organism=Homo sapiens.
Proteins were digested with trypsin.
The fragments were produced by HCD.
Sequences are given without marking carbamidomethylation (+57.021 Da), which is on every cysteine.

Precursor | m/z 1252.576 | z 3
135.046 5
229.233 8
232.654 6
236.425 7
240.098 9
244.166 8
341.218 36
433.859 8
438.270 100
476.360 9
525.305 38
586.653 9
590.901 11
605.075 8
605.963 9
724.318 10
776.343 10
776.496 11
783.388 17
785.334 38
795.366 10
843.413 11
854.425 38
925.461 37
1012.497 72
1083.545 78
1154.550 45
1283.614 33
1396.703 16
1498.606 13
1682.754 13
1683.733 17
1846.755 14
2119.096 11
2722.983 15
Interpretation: SAHGELEATEESEQALYEQQQLEAASAAEESPPPK picked at isotope +1
Probability: 90%
Protein: Zinc finger protein 76 (ZNF76, P36508) | Location: 366-400 | Measured neutral mass: 3754.706 Da (M+1 peak) | Order not fixed by the main ion series: S1-E7, T9-Q14, Y17-Q21, P34-K35
Assignments: 244.166 [y2] | 341.218 [y3] | 438.270 [y4] | 525.305 [y5] | 724.318 [b7] | 776.343 [b15-H2O 2+] | 783.388 [y7] | 785.334 [b15 2+] | 795.366 [b8] | 854.425 [y8] | 925.461 [y9] | 1012.497 [y10] | 1083.545 [y11] | 1154.550 [y12] | 1283.614 [y13] | 1396.703 [y14] | 1498.606 [b14] | 1682.754 [b16]